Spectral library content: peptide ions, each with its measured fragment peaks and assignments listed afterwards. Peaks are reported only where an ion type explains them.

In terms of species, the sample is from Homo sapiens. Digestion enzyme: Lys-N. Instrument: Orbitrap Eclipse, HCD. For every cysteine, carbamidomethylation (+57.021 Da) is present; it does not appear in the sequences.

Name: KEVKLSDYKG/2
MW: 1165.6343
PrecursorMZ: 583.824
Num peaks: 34
136.076 18 Imm-Y
187.107 14 y2-NH3
204.134 71 y2
228.170 10 int VK
240.134 40 b2-H2O
241.117 11 b2-NH3
258.144 15 b2
292.165 44 int YK
316.151 9 int LSD
339.201 11 b3-H2O
357.213 36 b3
367.197 76 y3
444.243 10 int KLSD
470.296 8 int EVKL
479.213 7 int LSDY
485.306 18 b4
537.297 8 b9-H2O²⁺
537.795 16 b9-NH3²⁺
546.307 43 b9²⁺
569.253 24 y5
574.815 11 precursor-H2O²⁺
575.313 35 precursor-NH3²⁺
580.381 16 b5-H2O
598.392 19 b5
682.339 34 y6
782.439 13 b7-H2O
783.427 13 b7-NH3
800.449 87 b7
810.433 40 y7
909.502 64 y8
945.499 17 b8-H2O
963.513 100 b8
1020.534 7 y9-H2O
1038.546 41 y9
P(correct): 0.99

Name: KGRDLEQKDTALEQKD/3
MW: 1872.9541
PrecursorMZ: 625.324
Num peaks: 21
262.139 62 y2
350.194 29 b6²⁺
372.188 22 y3-H2O
478.273 20 b8²⁺
519.245 21 y4
527.274 22 b9-NH3²⁺
535.781 43 b9²⁺
577.299 46 b10-H2O²⁺
586.305 28 b10²⁺
619.651 81 precursor-NH3³⁺
621.820 43 b11²⁺
678.373 50 b12²⁺
699.374 57 b6
734.375 27 b13-NH3²⁺
742.890 100 b13²⁺
798.401 40 b14-NH3²⁺
804.401 32 y7
806.924 48 b14²⁺
807.422 63 b14²⁺ isotope
827.438 56 b7
919.431 32 y8
P(correct): 0.99

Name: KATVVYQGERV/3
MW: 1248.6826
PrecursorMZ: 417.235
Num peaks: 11
136.075 100 Imm-Y
274.188 15 y2
301.190 9 b3
382.242 9 b4-H2O
400.256 14 b4
403.234 15 y3
460.249 53 y4
499.321 34 b5
571.285 27 y5-NH3
588.311 31 y5
751.374 15 y6
P(correct): 0.99

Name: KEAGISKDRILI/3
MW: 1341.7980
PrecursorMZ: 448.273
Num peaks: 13
132.102 48 y1
258.108 32 int EAG
258.145 20 b2
386.200 23 b4
442.597 63 precursor-NH3³⁺
442.928 81 precursor-NH3³⁺ isotope
541.312 20 b10-NH3²⁺
543.334 23 y10²⁺
607.856 66 y11²⁺
629.395 100 y5
757.496 44 y6
826.523 23 y7-H2O
844.539 88 y7
P(correct): 0.99

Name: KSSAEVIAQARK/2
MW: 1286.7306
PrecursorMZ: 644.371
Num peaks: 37
129.102 71 y1-H2O
198.123 8 b2-H2O
199.107 3 b2-NH3
216.133 11 b2
285.155 3 b3-H2O
288.119 5 int SAE
303.167 4 b3
346.207 3 a4
356.192 3 b4-H2O
374.201 5 b4
374.253 5 y3
375.150 6 int SSAE
387.186 3 int SAEV
493.294 3 y9²⁺
502.309 13 y4
503.241 11 b5
527.805 4 y10-H2O²⁺
536.809 9 y10²⁺
556.319 6 y5-NH3
571.320 20 b11²⁺
573.345 44 y5
580.323 76 y11²⁺
602.312 18 b6
635.366 34 precursor-H2O²⁺
635.860 40 precursor-NH3²⁺
669.401 4 y6-NH3
686.429 63 y6
715.395 12 b7
785.497 49 y7
914.538 45 y8
985.577 29 y9
1054.597 4 y10-H2O
1055.581 5 y10-NH3
1072.610 66 y10
1141.632 8 b11
1142.625 10 y11-NH3
1159.640 100 y11
P(correct): 0.99